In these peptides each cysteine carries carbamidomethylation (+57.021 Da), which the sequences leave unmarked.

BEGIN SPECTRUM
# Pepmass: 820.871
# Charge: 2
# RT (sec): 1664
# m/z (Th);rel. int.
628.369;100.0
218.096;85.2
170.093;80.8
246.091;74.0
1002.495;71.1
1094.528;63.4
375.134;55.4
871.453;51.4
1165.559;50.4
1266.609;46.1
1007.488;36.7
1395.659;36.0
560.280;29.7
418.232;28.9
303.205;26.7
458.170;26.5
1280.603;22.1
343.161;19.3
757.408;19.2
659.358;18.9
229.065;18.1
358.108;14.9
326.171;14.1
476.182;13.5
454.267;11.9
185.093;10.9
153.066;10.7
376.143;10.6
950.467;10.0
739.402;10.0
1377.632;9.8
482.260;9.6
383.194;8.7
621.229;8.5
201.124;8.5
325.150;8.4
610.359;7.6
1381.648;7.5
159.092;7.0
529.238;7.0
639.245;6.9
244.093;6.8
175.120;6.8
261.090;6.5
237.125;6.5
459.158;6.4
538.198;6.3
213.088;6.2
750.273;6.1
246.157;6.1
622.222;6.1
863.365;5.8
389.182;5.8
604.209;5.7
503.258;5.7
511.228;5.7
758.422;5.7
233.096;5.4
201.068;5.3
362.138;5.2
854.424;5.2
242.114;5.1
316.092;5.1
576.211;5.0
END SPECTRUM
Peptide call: NMETYMNEPIDGVK
Match confidence: 99%
Alternative assignments: none close
Formula: C69H109N17O25S2; Theoretical neutral mass: 1639.7222 Da; Matched intensity: 65%; Bond coverage: 9 of 13
Fragment annotation:
- a2, 218.096
- b2-NH3, 229.065
- internal ME-CO, 233.096
- internal NE, 244.093
- b2, 246.091
- internal ME, 261.090
- y3, 303.205
- internal PID, 326.171
- b3-NH3, 358.108
- internal MET, 362.138
- b3, 375.134
- internal PIDG, 383.194
- y4, 418.232
- b4-H2O, 458.170
- b4-NH3, 459.158
- b4, 476.182
- internal PIDGV, 482.260
- internal YMNE, 538.198
- y6-H2O, 610.359
- b5-H2O, 621.229
- b5-NH3, 622.222
- y6, 628.369
- b5, 639.245
- y7-H2O, 739.402
- y7, 757.408
- y8-NH3, 854.424
- y8, 871.453
- y9, 1002.495
- y10, 1165.559
- y11, 1266.609
- y12-H2O, 1377.632
- y12, 1395.659

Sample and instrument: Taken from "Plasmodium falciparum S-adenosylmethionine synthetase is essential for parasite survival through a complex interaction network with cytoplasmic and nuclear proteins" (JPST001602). Protease for the digest: trypsin. Frag. method: HCD.